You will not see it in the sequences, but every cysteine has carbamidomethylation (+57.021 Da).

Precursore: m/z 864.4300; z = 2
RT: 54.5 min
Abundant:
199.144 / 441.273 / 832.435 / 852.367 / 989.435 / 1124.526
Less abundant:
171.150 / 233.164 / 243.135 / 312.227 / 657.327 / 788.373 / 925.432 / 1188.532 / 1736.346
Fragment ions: 171.150 [a2], 199.144 [b2], 243.135 [int(LE)], 312.227 [b3], 441.273 [b4], 788.373 [y7-CH4SO], 832.435 [parent-CH4SO^2], 852.367 [y7], 925.432 [y8-CH4SO], 989.435 [y8], 1124.526 [y10-CH4SO], 1188.532 [y10]
Peptide call: VVLEVAQHMGENM[Oxidation]VR
Posterior probability: 60%
Close rivals: VVLEVAQHM[Oxidation]GENMVR [25%]
These differ only in where the modification sits.
Protein: ATP synthase subunit beta (LOC101264167, A0A3Q7FAC9) | Position in protein: 115-129 | Organism: Solanum lycopersicum | Precursor neutral mass: 1726.845 Da

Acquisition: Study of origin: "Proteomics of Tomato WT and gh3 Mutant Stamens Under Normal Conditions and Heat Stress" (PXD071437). The biological source of the sample is Solanum lycopersicum. The sample: strain: Micro-Tom; material: stamens from 10 mm floral buds. Peptides were generated by digestion with trypsin. Instrument | Q Exactive.